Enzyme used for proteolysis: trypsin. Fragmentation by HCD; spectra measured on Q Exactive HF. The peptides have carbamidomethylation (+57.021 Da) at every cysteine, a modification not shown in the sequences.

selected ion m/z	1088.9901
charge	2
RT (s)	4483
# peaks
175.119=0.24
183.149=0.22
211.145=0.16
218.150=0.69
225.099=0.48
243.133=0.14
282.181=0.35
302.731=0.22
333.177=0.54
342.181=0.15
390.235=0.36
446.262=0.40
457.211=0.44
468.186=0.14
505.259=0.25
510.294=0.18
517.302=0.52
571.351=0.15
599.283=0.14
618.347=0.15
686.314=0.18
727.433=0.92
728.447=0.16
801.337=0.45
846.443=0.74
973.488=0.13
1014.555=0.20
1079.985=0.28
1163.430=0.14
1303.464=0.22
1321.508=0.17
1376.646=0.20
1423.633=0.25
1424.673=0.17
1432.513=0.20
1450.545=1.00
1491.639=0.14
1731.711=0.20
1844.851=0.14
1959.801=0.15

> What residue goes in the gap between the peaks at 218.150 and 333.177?
The match is aspartate (D): gap 115.027, residue mass 115.027.

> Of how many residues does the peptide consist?
21 residues.

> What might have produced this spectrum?
1. HSSSSSLDCSDSAEPIAIDAK (confidence 99%)

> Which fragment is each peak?
218.150 y2, 333.177 y3, 446.262 y4, 517.302 y5, 727.433 y7, 1014.555 y10, 1376.646 y13, 1491.639 y14, 225.099 b2, 686.314 b7, 801.337 b8, 1163.430 b11, 1321.508 b13, 1450.545 b14, 1731.711 b17, 1959.801 b19, 468.186 b5-H2O, 1303.464 b13-H2O, 1432.513 b14-H2O, 1079.985 parent-H2O 2+, 183.149 internal-PI-CO, 211.145 internal-PI, 282.181 internal-PIA, 510.294 internal-PIAID

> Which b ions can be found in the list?
b2, b7, b8, b11, b13, b14, b17 and b19.

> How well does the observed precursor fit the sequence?
The calculated m/z is 1088.9868, so the error is +3.0 ppm.

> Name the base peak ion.
Peak m/z 1450.545 -> b14: the first 14 residues (HSSSSSLDCSDSAE), charge 1+.

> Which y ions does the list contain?
y2, y3, y4, y5, y7, y10, y13 and y14.